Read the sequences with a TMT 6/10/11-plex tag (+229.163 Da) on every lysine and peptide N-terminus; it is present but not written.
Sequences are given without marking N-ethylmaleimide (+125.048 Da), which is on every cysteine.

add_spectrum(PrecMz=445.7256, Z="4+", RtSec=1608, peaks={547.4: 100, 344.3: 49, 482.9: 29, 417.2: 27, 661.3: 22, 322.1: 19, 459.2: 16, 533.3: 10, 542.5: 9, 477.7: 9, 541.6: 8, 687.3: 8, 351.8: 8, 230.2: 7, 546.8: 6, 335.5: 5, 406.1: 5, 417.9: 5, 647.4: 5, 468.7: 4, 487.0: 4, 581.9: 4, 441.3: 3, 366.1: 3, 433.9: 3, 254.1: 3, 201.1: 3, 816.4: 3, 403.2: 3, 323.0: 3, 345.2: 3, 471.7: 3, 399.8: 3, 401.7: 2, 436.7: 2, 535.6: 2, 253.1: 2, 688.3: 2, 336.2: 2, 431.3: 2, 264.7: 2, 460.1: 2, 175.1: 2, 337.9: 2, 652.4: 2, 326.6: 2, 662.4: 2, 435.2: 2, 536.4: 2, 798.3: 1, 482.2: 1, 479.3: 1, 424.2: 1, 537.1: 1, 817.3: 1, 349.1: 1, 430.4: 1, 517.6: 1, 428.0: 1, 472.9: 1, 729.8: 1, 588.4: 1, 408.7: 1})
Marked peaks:
547.4 b5++
344.3 y4++
482.9 b4++
417.2 b3++
661.3 b6++
322.1 y2
459.2 y3
687.3 y4
688.3 y4 iso1
460.1 y3 iso1
ID: DKMMECHFR
Posterior probability: 99%
Alternatives: nothing close
Calculated mass: 1778.8672 Da
Precursor error: +3.4 ppm
Explained intensity: 62%
Backbone bonds with an ion: 5 of 8
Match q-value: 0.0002
Species: Mus musculus
Order not fixed by the main ion series: D1-M3, F8-R9

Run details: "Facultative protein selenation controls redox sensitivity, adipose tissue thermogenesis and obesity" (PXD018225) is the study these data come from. Material from Mus musculus was analysed. Digestion protease: trypsin. The instrument in this experiment was LTQ Orbitrap Velos; ions were fragmented by CID. Low-resolution MS/MS; allow 0.5 m/z on fragment masses.